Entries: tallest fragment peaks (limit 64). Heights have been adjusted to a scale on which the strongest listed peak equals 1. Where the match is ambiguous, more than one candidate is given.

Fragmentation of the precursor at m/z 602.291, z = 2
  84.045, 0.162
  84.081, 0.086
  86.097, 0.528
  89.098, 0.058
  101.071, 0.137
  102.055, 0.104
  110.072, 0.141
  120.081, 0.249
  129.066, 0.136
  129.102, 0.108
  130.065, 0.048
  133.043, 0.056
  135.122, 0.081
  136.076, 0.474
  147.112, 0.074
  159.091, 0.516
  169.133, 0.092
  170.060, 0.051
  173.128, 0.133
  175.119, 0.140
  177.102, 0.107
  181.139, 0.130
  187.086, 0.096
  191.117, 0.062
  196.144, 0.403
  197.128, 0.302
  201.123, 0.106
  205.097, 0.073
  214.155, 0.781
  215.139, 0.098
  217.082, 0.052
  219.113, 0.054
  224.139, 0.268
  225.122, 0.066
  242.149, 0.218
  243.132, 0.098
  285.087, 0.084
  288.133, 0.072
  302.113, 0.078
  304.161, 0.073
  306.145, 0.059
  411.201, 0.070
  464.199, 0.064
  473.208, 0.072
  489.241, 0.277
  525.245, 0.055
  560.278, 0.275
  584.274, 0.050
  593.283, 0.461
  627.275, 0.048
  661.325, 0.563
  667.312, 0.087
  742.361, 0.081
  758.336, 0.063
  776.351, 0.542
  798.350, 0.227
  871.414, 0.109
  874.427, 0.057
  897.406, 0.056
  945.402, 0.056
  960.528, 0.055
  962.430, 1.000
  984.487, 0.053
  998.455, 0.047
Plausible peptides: {"QLWDTAGQER": 0.50, "QIWDTAGQER": 0.50}
Mass alone cannot separate the I and L versions.
Observed mass: 1202.567 Da
Explained peaks for the leading candidate: 84.045 -> immonium E-H2O, 86.097 -> immonium L/I, 101.071 -> a1+, 102.055 -> immonium E, 129.066 -> internal-AG, 159.091 -> immonium W, 175.119 -> y1+, 214.155 -> a2+, 217.082 -> internal-DT, 224.139 -> b2-H2O+, 225.122 -> b2-NH3+, 242.149 -> b2+, 302.113 -> internal-WD, 304.161 -> y2+, 411.201 -> b3-NH3+, 473.208 -> y8-NH3++, 489.241 -> y4+, 525.245 -> b4-H2O+, 560.278 -> y5+, 593.283 -> parent-H2O++, 627.275 -> b5-NH3+, 661.325 -> y6+, 758.336 -> y7-H2O+, 776.351 -> y7+, 945.402 -> y8-NH3+, 962.430 -> y8+

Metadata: Sample from Homo sapiens. Steady-state SILAC comparison of autophagy-deficient (Atg5 knockout) and wild-type primary human fibroblasts. Heavy-labeled wild-type cells with vector were mixed 1:1 with unlabeled Atg5-/- cells from quiescent cultures, then fractionated and analyzed by LC-MS/MS. Conditions of this sample: run type: fraction series; material: primary fibroblasts, quiescent; genotype: mixed 1:1: Atg5 knockout and wild type with vector; method: SILAC 13C6 Arg/Lys heavy (wild type) vs light (Atg5-/-), high-pH fractionation, Q Exactive; silac mix: heavy wild type plus vector, light Atg5-/-; fraction: fraction 2. MS2 fragmentation method: HCD.